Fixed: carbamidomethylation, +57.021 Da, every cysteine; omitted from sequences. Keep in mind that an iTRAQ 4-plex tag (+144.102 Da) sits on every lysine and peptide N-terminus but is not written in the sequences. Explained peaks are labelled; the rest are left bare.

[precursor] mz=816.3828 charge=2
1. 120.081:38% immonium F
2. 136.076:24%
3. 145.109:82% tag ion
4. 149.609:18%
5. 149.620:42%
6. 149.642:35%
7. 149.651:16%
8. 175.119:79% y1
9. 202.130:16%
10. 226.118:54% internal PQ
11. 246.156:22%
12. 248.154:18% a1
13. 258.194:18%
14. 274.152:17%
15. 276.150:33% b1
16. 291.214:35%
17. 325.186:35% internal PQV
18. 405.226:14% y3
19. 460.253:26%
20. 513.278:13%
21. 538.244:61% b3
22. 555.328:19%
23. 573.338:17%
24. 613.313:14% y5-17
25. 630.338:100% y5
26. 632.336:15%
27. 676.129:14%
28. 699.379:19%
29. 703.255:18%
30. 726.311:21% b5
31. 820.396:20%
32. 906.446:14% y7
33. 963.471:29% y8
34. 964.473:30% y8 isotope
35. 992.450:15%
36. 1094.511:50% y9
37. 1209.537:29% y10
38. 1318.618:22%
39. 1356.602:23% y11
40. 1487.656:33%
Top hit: MFDMGFEPQVMR
Confidence: 90%
Alternatives: none close
Modifications: only the fixed ones; Calculated monoisotopic mass: 1630.7428 Da; Matched intensity: 61%; Bonds covered: 8 of 11; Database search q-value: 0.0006; Protein match: Probable ATP-dependent RNA helicase DDX46 (Ddx46, Q569Z5); Location: 534-545; Observed mass: 1630.751 Da

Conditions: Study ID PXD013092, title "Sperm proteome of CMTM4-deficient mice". The sample derives from Mus musculus. The peptides come from proteins digested with trypsin. The instrument used was Q Exactive.